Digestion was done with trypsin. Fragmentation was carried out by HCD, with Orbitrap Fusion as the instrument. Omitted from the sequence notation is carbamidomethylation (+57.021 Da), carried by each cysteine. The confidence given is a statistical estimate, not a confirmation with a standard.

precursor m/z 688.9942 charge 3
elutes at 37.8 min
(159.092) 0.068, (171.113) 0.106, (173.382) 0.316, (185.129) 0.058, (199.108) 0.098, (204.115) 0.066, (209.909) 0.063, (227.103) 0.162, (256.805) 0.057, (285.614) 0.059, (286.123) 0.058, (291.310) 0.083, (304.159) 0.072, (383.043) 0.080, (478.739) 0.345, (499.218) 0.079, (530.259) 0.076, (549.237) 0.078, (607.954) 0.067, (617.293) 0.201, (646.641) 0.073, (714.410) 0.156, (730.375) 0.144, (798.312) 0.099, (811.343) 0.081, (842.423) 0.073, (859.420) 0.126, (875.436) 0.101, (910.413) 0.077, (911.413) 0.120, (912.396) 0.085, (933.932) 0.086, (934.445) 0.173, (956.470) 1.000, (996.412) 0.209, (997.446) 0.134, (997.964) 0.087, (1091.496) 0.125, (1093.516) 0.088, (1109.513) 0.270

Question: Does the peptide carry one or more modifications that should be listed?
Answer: No, there is none to report.

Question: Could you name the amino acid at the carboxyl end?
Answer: R = arginine.

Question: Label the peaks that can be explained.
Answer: 304.159 y2 +ER, 530.259 y4 +PE, 617.293 y5 +S, 730.375 y6 +I, 859.420 y7 +E, 956.470 y8 +P, 478.739 y8^2+, 933.932 y15^2+, 199.108 b2 +TP, 996.412 b8, 1109.513 b9 +I, 1091.496 b9-18, 171.113 a2, 227.103 int. PE, 159.092 immonium W

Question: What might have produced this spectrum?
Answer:
  TPPDFHDWIPEISPEER (confidence 99%)